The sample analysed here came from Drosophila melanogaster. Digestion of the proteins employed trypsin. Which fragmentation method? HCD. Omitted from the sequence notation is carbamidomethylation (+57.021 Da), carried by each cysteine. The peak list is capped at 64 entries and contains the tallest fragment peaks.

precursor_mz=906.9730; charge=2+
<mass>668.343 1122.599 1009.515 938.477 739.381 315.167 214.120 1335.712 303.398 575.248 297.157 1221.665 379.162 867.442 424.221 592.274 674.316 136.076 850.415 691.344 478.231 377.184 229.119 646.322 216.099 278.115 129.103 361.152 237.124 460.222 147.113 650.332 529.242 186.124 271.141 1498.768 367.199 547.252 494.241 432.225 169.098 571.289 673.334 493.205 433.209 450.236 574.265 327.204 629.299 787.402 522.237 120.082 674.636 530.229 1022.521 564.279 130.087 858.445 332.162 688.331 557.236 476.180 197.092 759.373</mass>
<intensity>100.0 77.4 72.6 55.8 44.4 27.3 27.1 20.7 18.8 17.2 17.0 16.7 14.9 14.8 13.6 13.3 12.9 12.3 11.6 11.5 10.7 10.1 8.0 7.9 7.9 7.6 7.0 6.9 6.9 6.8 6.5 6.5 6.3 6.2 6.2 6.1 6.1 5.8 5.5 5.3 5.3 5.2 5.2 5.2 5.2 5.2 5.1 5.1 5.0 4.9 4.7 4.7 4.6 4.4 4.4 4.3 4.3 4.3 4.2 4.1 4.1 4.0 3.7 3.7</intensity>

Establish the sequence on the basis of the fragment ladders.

The precursor, m/z 906.9730 with charge state 2+, has neutral mass 1811.931 Da.

y series, reading in from the C-terminus, initial value water plus a proton (19.018):
y1 147.113: +128.095 = K
y3 367.199: +220.086 = a gap that could be G + Y
y4 424.221: +57.022 = G
y5 571.289: +147.068 = F
y6 668.343: +97.054 = P
y7 739.381: +71.038 = A
y8 867.442: +128.061 = Q
y9 938.477: +71.035 = A
y10 1009.515: +71.038 = A
y11 1122.599: +113.084 = L/I
y12 1221.665: +99.066 = V
y13 1335.712: +114.047 = N
y14 1498.768: +163.056 = Y
From the final y ion to the whole peptide (MH+): 314.17 = a gap that could be K + W

b ions, from the N-terminus, starting at a proton (1.007):
b2 214.120: +213.113 = a gap that could be G + R, or N + V
b3 315.167: +101.047 = T
b4 478.231: +163.064 = Y
b5 592.274: +114.043 = N
b6 691.344: +99.070 = V

What the steps support is <213.113>TYNVLAAQAPFG<220.086>K; they leave the rest open. Any L could be I.

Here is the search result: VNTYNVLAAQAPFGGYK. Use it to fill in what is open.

213.113: VN, 213.111 by calculation
220.086: GY, 220.085 by calculation
Calculated mass 1811.921 Da; observed 1811.931 Da.

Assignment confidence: near certain
Fragment assignments: 120.082 [F immonium] | 129.103 [y1-H2O] | 130.087 [y1-NH3] | 136.076 [Y immonium] | 147.113 [y1] | 169.098 [internal AP] | 186.124 [a2] | 197.092 [b2-NH3] | 214.120 [b2] | 216.099 [internal NT] | 271.141 [internal AAQ] | 278.115 [internal YN] | 297.157 [b3-H2O] | 315.167 [b3] | 327.204 [internal NVL] | 361.152 [internal NTY-H2O] | 367.199 [y3] | 377.184 [internal YNV] | 379.162 [internal NTY] | 424.221 [y4] | 450.236 [a4] | 460.222 [b4-H2O] | 478.231 [b4] | 493.205 [internal NTYN] | 522.237 [internal PFGGY] | 564.279 [a5] | 571.289 [y5] | 574.265 [b5-H2O] | 575.248 [b5-NH3] | 592.274 [b5] | 668.343 [y6] | 673.334 [b6-H2O] | 674.316 [b6-NH3] | 691.344 [b6] | 739.381 [y7] | 787.402 [b7-NH3] | 850.415 [y8-NH3] | 858.445 [b8-NH3] | 867.442 [y8] | 938.477 [y9] | 1009.515 [y10] | 1122.599 [y11] | 1221.665 [y12] | 1335.712 [y13] | 1498.768 [y14]